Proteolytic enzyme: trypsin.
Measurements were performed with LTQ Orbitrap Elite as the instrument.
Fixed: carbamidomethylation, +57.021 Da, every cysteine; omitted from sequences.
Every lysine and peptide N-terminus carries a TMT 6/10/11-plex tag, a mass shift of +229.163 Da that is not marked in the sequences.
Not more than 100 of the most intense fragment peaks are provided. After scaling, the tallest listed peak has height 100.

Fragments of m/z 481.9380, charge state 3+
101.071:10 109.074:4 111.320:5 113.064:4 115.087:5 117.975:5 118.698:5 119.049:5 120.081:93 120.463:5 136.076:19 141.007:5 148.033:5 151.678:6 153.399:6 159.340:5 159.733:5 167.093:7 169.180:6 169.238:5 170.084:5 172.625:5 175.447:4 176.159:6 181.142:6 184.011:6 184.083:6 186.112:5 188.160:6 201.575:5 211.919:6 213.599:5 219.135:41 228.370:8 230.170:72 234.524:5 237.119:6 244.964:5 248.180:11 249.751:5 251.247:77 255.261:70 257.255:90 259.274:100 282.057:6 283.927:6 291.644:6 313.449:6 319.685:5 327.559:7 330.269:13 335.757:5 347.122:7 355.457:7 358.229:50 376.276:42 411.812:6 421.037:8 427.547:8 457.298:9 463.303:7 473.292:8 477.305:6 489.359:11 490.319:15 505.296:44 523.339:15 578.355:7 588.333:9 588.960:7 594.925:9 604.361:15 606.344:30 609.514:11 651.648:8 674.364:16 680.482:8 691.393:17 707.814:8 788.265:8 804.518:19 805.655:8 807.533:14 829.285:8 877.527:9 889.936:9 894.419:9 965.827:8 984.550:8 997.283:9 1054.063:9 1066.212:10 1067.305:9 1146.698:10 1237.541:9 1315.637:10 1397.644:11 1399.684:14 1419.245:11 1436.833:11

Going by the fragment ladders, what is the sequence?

Precursor m/z = 481.9380, charge = 3+, neutral mass = 1442.792 Da.

y series from the C-terminal end, starting value H2O + H+ (19.018):
y1 376.276: +357.258 = K(+229.16)
y2 490.319: +114.043 = N
y3 604.361: +114.042 = N
y4 691.393: +87.032 = S
Mass difference, last y ion to MH+: 752.41 = a gap that this step does not resolve

b ladder from the N-terminus, baseline proton = 1.007:
b1 358.229: +357.222 = Q with the terminal +229.16
b2 505.296: +147.067 = F
b3 606.344: +101.048 = T

Joining the ladders at b 606.344 and y 691.393: 147.07 = F

The spectrum is assigned to QFTFSNNK, calculated mass 1442.792 Da.

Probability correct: 99%
Matched peaks: 376.28 is y1, 490.32 is y2, 604.36 is y3, 691.39 is y4, 358.23 is b1, 505.30 is b2, 606.34 is b3, 473.29 is y2-17, 674.36 is y4-17, 588.33 is b3-18, 477.31 is a2, 578.36 is a3, 101.07 is imm(Q), 120.08 is imm(F), 230.17 is cleaved tag